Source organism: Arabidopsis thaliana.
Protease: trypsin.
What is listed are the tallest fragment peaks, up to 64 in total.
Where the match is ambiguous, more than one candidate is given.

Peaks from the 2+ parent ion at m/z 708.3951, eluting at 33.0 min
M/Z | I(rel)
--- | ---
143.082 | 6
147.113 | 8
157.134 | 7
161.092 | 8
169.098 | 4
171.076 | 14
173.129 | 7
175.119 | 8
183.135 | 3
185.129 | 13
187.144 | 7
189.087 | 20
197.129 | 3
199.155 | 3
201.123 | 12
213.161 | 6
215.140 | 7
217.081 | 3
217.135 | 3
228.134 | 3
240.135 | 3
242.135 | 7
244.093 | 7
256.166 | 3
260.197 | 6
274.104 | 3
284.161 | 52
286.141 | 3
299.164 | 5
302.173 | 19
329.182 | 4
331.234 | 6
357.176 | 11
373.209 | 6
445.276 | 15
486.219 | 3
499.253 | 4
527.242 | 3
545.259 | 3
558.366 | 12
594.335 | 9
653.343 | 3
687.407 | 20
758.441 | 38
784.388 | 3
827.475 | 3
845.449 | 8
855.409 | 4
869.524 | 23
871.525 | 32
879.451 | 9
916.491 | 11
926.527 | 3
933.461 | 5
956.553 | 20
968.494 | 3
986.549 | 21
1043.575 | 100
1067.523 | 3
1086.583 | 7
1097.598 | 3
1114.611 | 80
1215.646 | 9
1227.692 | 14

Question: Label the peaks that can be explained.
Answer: 1043.575 -> y(10), 1114.611 -> y(11), 284.161 -> b(3)-H2O, 758.441 -> y(7), 871.525 -> y(8), 986.549 -> y(9), 687.407 -> y(6), 189.087 -> b(2), 302.173 -> b(3), 445.276 -> y(4), 1227.692 -> y(12), 171.076 -> b(2)-H2O, 185.129 -> internal LA, 558.366 -> y(5), 357.176 -> internal EIN, 147.113 -> y(1), 161.092 -> a(2), 157.134 -> internal LA-CO, 215.140 -> internal TL, 244.093 -> internal AGD, 187.144 -> internal TL-CO, 373.209 -> b(4), 260.197 -> y(2), 331.234 -> y(3), 527.242 -> b(6)-H2O, 545.259 -> b(6), 197.129 -> internal TL-H2O, 228.134 -> internal IN, 286.141 -> internal GDL

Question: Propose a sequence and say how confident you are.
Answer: STLAGDLAEINAIK (99%)

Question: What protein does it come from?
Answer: 3-oxoacyl-[acyl-carrier-protein] synthase I, chloroplastic (KAS1, P52410), residues 367 to 380 (other genes whose proteins hold it: 1).